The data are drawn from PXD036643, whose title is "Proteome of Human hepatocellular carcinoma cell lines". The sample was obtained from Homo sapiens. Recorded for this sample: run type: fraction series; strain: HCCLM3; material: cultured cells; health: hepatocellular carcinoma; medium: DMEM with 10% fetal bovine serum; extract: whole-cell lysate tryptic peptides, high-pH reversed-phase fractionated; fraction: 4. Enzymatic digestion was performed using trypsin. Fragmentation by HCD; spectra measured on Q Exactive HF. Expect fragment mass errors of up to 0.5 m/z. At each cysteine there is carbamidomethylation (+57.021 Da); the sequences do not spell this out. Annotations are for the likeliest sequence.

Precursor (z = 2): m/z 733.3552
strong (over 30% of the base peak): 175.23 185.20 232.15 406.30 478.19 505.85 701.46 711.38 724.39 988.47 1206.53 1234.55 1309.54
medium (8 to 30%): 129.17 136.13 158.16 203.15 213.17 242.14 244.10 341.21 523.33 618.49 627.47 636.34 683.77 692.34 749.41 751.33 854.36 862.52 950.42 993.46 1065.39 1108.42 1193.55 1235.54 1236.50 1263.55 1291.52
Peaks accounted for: y1 (175.23); y2 (232.15); y10 (988.47); y12^2 (627.47); y13^2 (683.77); b2 (213.17); b3 (341.21); b4 (478.19); b12 (1234.55); b13 (1291.52); y1-NH3 (158.16); y11-NH3 (1108.42); y12-NH3 (1236.50); y12-H2O^2 (618.49); a2 (185.20); a7 (751.33); a13 (1263.55); precursor-H2O^2 (724.39)
Assignment: VLQDMGLPTGAEGR + a sodium ion in place of a proton (+21.982 Da) (site open)
Match confidence: low, 40%
Precursor neutral mass: 1464.696 Da